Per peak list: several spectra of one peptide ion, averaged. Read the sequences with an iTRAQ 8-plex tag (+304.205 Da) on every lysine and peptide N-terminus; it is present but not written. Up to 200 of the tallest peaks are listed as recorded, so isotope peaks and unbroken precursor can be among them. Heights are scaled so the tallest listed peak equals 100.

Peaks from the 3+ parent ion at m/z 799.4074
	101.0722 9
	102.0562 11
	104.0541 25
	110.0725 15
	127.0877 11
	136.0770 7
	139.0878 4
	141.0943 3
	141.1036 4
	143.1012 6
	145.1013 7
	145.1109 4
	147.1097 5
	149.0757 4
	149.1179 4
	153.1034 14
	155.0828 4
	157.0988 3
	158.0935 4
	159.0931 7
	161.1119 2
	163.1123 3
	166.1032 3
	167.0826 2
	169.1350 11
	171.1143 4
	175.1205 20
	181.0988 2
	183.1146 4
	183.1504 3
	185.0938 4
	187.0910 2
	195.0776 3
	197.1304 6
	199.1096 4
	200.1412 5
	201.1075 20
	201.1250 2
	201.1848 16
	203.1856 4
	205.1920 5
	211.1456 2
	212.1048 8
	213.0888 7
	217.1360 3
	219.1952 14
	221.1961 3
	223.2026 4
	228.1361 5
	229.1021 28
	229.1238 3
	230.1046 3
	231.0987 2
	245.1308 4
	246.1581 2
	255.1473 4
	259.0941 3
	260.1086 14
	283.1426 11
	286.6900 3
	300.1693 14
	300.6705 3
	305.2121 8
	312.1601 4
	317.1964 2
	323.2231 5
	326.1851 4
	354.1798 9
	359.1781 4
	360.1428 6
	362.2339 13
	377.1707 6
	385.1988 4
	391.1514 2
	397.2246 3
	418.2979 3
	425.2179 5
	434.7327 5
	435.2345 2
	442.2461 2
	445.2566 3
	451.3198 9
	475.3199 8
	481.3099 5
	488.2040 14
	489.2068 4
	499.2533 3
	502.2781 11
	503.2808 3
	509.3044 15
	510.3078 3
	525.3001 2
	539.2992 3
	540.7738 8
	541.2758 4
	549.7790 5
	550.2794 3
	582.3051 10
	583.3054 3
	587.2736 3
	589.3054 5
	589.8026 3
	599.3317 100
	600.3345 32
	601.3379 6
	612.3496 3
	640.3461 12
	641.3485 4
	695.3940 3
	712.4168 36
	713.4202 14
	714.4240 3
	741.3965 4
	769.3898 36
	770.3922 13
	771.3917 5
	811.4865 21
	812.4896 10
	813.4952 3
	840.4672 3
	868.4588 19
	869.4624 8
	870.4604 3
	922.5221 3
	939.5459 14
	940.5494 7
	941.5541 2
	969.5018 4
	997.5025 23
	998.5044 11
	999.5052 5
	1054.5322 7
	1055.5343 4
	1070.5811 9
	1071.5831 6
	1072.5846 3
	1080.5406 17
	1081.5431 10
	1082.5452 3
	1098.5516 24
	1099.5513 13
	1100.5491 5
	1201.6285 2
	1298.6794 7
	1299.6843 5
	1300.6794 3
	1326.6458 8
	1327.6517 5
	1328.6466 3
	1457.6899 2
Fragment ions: y1 (175.1205), y2 (246.1581), y3 (317.1964), y5 (445.2566), y6 (502.2781), y7 (599.3317), y7^2 (300.1693), y8 (712.4168), y9 (811.4865), y10 (939.5459), y11 (1070.5811), y12 (1201.6285), y13 (1298.6794), b1 (362.2339), b2 (509.3044), b3 (640.3461), b4 (769.3898), b5 (868.4588), b6 (997.5025), b7 (1098.5516), b9 (1326.6458), b10 (1457.6899), y1-17 (158.0935), y7-17 (582.3051), y8-17 (695.3940), y10-17 (922.5221), b7-18 (1080.5406), a2 (481.3099), a3 (612.3496), a4 (741.3965), a5 (840.4672), a6 (969.5018), internal PG-28 (127.0877), internal PG (155.0828), internal TP-28 (171.1143), internal TP-18 (181.0988), internal IP-28 (183.1504), internal TP (199.1096), internal QV-28 (200.1412), internal PM-28 (201.1075), internal EV-28 (201.1250), internal IP (211.1456), internal PGG (212.1048), internal ET-18 (213.0888), internal QV (228.1361), internal PM (229.1021), internal EV (229.1238), internal ET (231.0987), internal MQ (260.1086), internal PGGA (283.1426), internal PGGAA (354.1798), internal MQV (359.1781), internal PMM (360.1428), internal MMQ (391.1514), internal PGGAAA (425.2179), internal PMMQ (488.2040), internal MEVE (489.2068), internal PMMQV (587.2736), imm Q (101.0722), imm E (102.0562), imm M (104.0541), intact tag (305.2121), internal PM iso1 (230.1046), y7^2 iso1 (300.6705), y6 iso1 (503.2808), b2 iso1 (510.3078), y7-17 iso1 (583.3054), y7 iso1 (600.3345), y7 iso2 (601.3379), b3 iso1 (641.3485), y8 iso1 (713.4202), y8 iso2 (714.4240), b4 iso1 (770.3922), b4 iso2 (771.3917), y9 iso1 (812.4896), y9 iso2 (813.4952), b5 iso1 (869.4624), b5 iso2 (870.4604), y10 iso1 (940.5494), y10 iso2 (941.5541), b6 iso1 (998.5044), b6 iso2 (999.5052), y11 iso1 (1071.5831), y11 iso2 (1072.5846), b7-18 iso1 (1081.5431), b7-18 iso2 (1082.5452), b7 iso1 (1099.5513), b7 iso2 (1100.5491), y13 iso1 (1299.6843), y13 iso2 (1300.6794), b9 iso1 (1327.6517), b9 iso2 (1328.6466)
Call: GFMEVETPMMQVIPGGAAAR
Match probability: 99%
Chemical formula: C97[13C]7H170N27[15N]O30S3 | Intensity explained: 75% | Bond coverage: 18 of 19 | Stretches of unproven order: G16-A17

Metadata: Taxonomy: Escherichia coli. Spectra were acquired by HCD fragmentation.